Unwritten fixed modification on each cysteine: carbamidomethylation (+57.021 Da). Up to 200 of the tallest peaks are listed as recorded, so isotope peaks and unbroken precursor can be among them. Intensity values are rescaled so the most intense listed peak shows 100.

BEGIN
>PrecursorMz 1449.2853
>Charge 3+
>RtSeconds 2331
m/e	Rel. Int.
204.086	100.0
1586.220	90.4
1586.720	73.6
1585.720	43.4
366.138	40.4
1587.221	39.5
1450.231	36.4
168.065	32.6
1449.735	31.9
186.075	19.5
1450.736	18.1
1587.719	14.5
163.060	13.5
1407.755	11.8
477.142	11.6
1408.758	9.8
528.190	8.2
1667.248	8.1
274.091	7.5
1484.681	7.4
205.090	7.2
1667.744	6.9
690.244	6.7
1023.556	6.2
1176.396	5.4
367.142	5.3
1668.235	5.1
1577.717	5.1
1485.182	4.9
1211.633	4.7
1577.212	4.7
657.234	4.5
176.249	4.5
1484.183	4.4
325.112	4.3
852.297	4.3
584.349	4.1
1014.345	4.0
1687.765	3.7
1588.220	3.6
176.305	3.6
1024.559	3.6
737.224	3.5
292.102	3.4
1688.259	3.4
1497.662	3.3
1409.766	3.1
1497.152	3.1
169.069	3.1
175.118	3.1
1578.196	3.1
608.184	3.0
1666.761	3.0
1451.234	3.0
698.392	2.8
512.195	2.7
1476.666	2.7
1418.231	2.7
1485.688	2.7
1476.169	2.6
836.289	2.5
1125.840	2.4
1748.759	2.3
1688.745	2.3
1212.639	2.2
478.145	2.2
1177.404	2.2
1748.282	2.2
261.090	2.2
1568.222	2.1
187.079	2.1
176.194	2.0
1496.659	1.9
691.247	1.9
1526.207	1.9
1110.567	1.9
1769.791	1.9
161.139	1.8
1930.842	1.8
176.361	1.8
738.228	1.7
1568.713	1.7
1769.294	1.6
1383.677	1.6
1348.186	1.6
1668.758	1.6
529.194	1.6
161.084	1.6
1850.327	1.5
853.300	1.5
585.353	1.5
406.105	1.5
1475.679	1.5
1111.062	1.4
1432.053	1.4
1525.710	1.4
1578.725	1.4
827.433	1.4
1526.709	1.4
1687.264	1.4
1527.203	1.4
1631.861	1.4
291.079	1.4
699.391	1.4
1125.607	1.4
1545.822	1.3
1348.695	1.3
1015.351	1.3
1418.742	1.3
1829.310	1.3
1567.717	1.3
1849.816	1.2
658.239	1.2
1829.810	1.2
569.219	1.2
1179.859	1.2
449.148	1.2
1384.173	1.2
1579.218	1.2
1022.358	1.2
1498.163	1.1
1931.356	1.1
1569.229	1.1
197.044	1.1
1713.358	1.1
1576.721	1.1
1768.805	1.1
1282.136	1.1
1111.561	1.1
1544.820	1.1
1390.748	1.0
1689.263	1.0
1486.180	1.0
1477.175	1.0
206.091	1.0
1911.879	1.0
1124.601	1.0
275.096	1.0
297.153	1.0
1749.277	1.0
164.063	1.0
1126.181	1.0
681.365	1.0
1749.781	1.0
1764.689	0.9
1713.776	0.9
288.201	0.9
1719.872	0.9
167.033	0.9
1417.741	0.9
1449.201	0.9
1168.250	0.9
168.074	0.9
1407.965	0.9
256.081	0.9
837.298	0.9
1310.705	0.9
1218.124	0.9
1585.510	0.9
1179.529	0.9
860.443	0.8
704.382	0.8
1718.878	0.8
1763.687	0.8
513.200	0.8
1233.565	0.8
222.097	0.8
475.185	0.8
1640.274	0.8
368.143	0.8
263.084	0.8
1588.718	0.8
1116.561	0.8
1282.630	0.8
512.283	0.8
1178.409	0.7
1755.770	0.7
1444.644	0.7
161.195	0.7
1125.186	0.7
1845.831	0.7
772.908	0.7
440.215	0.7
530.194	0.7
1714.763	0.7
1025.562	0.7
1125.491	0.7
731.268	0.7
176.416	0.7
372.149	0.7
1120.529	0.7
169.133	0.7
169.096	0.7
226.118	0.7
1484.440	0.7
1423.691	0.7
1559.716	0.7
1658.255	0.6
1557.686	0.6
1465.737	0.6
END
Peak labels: no assignments
Match: no peptide assigned
Precursor neutral mass: 4344.834 Da

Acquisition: Peptides were produced with trypsin as the protease. MS2 fragmentation method: HCD.